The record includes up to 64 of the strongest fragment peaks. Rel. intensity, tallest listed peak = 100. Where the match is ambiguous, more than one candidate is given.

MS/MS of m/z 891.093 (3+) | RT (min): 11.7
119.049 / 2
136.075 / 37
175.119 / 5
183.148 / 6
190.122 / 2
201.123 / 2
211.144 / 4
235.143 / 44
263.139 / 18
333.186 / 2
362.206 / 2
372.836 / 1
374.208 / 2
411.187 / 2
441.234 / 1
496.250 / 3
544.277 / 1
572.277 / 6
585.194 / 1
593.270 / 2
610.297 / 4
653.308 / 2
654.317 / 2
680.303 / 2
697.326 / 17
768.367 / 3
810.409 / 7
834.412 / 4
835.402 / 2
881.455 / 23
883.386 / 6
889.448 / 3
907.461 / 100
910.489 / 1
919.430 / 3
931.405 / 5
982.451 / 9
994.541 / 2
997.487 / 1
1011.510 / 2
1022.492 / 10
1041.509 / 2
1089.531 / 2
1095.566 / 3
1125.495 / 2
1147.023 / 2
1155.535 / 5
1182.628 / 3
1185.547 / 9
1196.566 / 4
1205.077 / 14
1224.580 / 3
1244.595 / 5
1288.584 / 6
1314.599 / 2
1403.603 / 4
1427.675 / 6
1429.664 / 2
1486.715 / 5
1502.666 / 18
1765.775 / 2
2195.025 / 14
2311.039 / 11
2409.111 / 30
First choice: YVVDNSRPPTDLEYDPLSNYSAR (99%)
Modified residues: none | Chemical formula: C117H175N31O41 | Calculated monoisotopic mass: 2670.2562 Da | Cleavages seen: 16 of 22
What each peak is: immonium Y (136.075); y1 (175.119); int(PL-CO) (183.148); int(LS) (201.123); int(PL) (211.144); a2 (235.143); b2 (263.139); y3 (333.186); b3 (362.206); int(PPTD) (411.187); y4 (496.250); y10 2+ (593.270); y5 (610.297); y6-NH3 (680.303); y6 (697.326); y7 (810.409); b7 (834.412); y8-H2O (889.448); y8 (907.461); y16 2+ (919.430); y17 2+ (997.487); y9 (1022.492); y20-NH3 2+ (1147.023); y20 2+ (1155.535); y10 (1185.547); y21-NH3 2+ (1196.566); y21 2+ (1205.077); b11 (1244.595); y11 (1314.599); y12 (1427.675); b13 (1486.715); y19 (2195.025); y21 (2409.111)

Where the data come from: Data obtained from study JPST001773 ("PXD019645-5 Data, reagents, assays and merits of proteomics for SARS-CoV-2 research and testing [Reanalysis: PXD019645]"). Deep-scale proteomes of cell line models used in SARS-CoV-2 research (Calu-3, Caco-2, ACE2-transfected A549, Vero E6) and proteome changes upon viral infection of Vero E6 cells, reanalysed here. Cell lysate digested and fractionated offline (about 48 fractions); fractions analysed by LC-MS/MS on an Orbitrap Fusion Lumos, processed with MaxQuant. Proteins were proteolysed with trypsin. Acquisition was done on Orbitrap Fusion Lumos.